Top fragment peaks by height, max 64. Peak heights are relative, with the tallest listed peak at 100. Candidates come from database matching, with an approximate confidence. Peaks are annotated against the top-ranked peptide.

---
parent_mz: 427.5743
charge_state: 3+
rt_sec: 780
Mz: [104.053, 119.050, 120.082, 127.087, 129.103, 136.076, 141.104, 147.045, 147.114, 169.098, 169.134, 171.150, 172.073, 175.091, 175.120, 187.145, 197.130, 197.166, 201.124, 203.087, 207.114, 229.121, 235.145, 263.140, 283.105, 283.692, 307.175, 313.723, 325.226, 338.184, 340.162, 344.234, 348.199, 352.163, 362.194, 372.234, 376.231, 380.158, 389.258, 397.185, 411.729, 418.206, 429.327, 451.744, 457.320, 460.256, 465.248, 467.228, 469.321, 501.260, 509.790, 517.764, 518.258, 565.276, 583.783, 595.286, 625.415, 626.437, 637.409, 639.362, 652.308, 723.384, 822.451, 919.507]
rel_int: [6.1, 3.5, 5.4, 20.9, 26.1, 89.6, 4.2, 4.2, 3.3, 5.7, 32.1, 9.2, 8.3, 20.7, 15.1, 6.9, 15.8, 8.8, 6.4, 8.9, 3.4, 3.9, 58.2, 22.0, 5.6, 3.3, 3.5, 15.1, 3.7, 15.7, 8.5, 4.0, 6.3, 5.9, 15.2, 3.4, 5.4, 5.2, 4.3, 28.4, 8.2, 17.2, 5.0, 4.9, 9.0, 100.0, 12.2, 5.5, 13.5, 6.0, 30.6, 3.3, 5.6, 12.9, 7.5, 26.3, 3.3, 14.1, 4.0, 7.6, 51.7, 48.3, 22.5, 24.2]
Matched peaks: 136.08 = Y immonium; 169.13 = int VP-CO; 175.12 = y1+; 197.13 = int VP; 235.15 = a2+; 263.14 = b2+; 307.18 = y7+++; 325.23 = int PVK; 338.18 = y2+; 362.19 = y5++; 411.73 = y6++; 451.74 = y7-NH3++; 460.26 = y7++; 467.23 = y3+; 509.79 = y8++; 595.29 = y4+; 723.38 = y5+; 822.45 = y6+; 919.51 = y7+
Candidate: YVVPVKQEYR
Match confidence: confident
Also possible: none in contention
Mods: none; Elemental formula: C60H93N15O16; Error: +6.7 ppm; Explained intensity: 56%; Bonds covered: 8 of 9; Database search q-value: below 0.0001; From protein: Endonuclease MutS2 (mutS2, A0A8S0XAJ9); Taxon: Acididesulfobacillus acetoxydans; Observed mass: 1279.701 Da; Order taken from the database: Y1-V2

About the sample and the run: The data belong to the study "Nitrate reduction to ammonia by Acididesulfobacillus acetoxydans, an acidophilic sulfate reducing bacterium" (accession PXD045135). Sample from Acididesulfobacillus acetoxydans. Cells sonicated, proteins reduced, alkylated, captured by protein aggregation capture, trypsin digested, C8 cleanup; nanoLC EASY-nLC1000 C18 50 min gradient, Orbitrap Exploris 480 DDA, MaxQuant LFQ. Recorded for this sample: strain: DSM 29876; material: cells; medium: anoxic basal medium with glycerol and yeast extract; time: mid-exponential phase; treatment: nitrate as electron acceptor (20 mM nitrate). Proteins were cut into peptides with trypsin. The instrument in this experiment was Orbitrap Exploris 480; ions were fragmented by HCD.